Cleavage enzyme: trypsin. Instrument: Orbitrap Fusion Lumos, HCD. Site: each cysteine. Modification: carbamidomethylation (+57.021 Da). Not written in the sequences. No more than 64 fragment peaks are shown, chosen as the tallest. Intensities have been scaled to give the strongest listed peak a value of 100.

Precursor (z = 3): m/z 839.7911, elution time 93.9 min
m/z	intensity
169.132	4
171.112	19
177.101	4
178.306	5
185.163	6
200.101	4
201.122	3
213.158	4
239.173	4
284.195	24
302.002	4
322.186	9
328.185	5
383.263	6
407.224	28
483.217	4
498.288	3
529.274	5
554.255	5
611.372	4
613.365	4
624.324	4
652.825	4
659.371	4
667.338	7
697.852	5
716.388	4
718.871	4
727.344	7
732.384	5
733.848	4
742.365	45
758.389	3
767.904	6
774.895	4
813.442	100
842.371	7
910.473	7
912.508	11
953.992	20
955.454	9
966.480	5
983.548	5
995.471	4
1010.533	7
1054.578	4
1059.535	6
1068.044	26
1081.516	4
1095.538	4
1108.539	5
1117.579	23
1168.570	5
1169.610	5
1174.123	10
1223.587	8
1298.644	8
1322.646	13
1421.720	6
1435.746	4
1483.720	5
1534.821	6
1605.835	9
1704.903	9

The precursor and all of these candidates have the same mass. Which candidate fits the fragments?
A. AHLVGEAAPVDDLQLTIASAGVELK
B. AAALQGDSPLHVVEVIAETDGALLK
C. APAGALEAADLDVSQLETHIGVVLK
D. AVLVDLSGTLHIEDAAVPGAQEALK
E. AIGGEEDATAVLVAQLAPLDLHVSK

Final answer: D, AVLVDLSGTLHIEDAAVPGAQEALK.

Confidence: 99%
Ion assignments: 171.112 [b2], 185.163 [int VL-CO], 200.101 [int AQ], 201.122 [int LS], 213.158 [int VL], 284.195 [b3], 328.185 [int LVD], 383.263 [b4], 407.224 [y8++], 483.217 [int PGAQE], 498.288 [b5], 554.255 [int PGAQEA], 611.372 [b6], 659.371 [y6], 697.852 [y14-NH3++], 716.388 [y7], 732.384 [b14++], 767.904 [b15++], 774.895 [y15++], 813.442 [y8], 910.473 [y18++], 912.508 [y9], 953.992 [y19++], 983.548 [y10], 1010.533 [y20++], 1054.578 [y11], 1059.535 [y21-NH3++], 1068.044 [y21++], 1117.579 [y22++], 1169.610 [y12], 1174.123 [y23++], 1298.644 [y13], 1605.835 [b16], 1704.903 [b17]